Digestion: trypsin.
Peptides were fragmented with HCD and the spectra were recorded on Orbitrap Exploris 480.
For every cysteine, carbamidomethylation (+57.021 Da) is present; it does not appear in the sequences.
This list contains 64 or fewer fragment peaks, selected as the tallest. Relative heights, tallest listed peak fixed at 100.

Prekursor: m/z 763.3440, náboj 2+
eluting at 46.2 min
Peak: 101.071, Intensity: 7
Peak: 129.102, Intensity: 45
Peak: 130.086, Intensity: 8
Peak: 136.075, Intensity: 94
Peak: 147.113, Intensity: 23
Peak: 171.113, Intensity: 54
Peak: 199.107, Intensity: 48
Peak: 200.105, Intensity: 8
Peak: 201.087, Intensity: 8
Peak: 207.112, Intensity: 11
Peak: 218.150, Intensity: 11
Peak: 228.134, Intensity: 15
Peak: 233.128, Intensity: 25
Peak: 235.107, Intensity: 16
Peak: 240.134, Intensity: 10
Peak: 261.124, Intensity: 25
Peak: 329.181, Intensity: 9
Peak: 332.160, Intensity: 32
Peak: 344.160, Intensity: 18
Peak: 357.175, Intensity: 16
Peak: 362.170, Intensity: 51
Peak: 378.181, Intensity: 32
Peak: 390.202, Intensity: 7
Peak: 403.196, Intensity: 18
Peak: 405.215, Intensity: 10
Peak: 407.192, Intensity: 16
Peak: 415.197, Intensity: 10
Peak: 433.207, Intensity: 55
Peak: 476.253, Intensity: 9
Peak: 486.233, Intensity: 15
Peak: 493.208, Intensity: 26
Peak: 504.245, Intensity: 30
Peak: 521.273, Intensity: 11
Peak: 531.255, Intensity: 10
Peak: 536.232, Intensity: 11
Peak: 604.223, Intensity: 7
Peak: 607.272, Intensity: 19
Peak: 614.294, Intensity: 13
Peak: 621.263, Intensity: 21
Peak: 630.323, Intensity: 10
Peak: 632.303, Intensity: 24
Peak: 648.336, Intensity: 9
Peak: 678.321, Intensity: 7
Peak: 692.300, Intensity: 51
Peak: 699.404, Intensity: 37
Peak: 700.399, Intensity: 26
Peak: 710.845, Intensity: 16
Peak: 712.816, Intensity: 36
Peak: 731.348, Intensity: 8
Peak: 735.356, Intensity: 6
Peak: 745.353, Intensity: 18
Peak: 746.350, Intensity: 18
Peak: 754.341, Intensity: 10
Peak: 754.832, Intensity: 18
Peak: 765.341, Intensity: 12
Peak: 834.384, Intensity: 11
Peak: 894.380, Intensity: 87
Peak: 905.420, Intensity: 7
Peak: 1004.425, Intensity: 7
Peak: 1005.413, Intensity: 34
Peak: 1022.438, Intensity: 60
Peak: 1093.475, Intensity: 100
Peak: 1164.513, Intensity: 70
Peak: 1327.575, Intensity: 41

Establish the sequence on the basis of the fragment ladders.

Converting the precursor at m/z 763.3440 (2+) to neutral mass gives 1524.673 Da.

Beginning at water plus a proton (19.018), read the y ions from the C-terminus:
y1 147.113: +128.095 = K
y2 218.150: +71.037 = A
y3 378.181: +160.031 = C(+57.02)
y4 493.208: +115.027 = D
y5 621.263: +128.055 = Q
y6 692.300: +71.037 = A
y8 894.380: +202.080 = a mass that would fit A + M, or T + T
y9 1022.438: +128.058 = Q
y10 1093.475: +71.037 = A
y11 1164.513: +71.038 = A
y12 1327.575: +163.062 = Y
Remainder from the last y ion to MH+: 198.11 = a mass that would fit P + T

b series (read from the N-terminus; start 1.007, a proton):
b2 199.107: +198.100 = a mass that would fit P + T
b3 362.170: +163.063 = Y
b4 433.207: +71.037 = A
b5 504.245: +71.038 = A
b6 632.303: +128.058 = Q
b8 834.384: +202.081 = a mass that would fit A + M, or T + T
b9 905.420: +71.036 = A

Result: <198.100>YAAQ<202.081>AQDCAK, incomplete where a mass is shown.

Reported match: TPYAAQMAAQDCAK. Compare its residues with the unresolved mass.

Gap 198.100 -> TP (198.100)
Gap 202.081 -> MA (202.078)
The peptide's calculated mass is 1524.670 Da.

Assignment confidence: 99%
Ions assigned: immonium Q at 101.071, y(1)-H2O+ at 129.102, y(1)-NH3+ at 130.086, immonium Y at 136.075, y(1)+ at 147.113, a(2)+ at 171.113, b(2)+ at 199.107, YA-CO internal at 207.112, y(2)+ at 218.150, PY-CO internal at 233.128, YA internal at 235.107, PY internal at 261.124, PYA internal at 332.160, b(3)-H2O+ at 344.160, b(3)+ at 362.170, y(3)+ at 378.181, PYAA internal at 403.196, a(4)+ at 405.215, b(4)-H2O+ at 415.197, b(4)+ at 433.207, a(5)+ at 476.253, b(5)-H2O+ at 486.233, y(4)+ at 493.208, b(5)+ at 504.245, PYAAQ internal at 531.255, b(6)-H2O+ at 614.294, y(5)+ at 621.263, b(6)+ at 632.303, y(6)+ at 692.300, y(13)++ at 712.816, prec-H2O++ at 754.341, prec-NH3++ at 754.832, b(8)+ at 834.384, y(8)+ at 894.380, b(9)+ at 905.420, y(9)-H2O+ at 1004.425, y(9)-NH3+ at 1005.413, y(9)+ at 1022.438, y(10)+ at 1093.475, y(11)+ at 1164.513, y(12)+ at 1327.575